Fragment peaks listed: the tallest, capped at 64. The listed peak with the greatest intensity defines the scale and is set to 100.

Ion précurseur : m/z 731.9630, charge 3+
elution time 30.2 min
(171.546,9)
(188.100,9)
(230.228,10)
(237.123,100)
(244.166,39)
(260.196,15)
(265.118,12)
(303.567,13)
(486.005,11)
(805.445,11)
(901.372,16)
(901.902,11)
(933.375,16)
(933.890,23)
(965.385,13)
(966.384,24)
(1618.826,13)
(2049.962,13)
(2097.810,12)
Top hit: TYAGMMHSSC[+71.0371]QQEM[+15.9949]M[+15.9949]DIK, speculative, 25%; alternatively TYAGMM[+15.9949]HSSC[+71.0371]QQEM[+15.9949]MDIK, speculative, 10%; alternatively TYAGM[+15.9949]MHSSC[+71.0371]QQEM[+15.9949]MDIK, speculative, 5%; alternatively TYAGMM[+15.9949]HSSC[+71.0371]QQEMM[+15.9949]DIK, speculative, 5%
Positional isomers that this scan does not fully resolve.
Neutral mass: 2192.867 Da
Annotation (best match):
(171.546,9) = ?
(188.100,9) = ?
(230.228,10) = ?
(237.123,100) = a2
(244.166,39) = ?
(260.196,15) = y2
(265.118,12) = b2
(303.567,13) = ?
(486.005,11) = ?
(805.445,11) = ?
(901.372,16) = ?
(901.902,11) = ?
(933.375,16) = ?
(933.890,23) = ?
(965.385,13) = y16(2+)
(966.384,24) = b9
(1618.826,13) = ?
(2049.962,13) = ?
(2097.810,12) = ?

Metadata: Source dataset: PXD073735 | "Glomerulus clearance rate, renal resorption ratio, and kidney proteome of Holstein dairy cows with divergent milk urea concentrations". Source organism: Bos taurus. Sample conditions: strain: German Holstein; material: kidney cortex and medulla; medium: total mixed ration, 15% crude protein. Proteolytic enzyme: trypsin. The mass spectrometer was Q Exactive HF.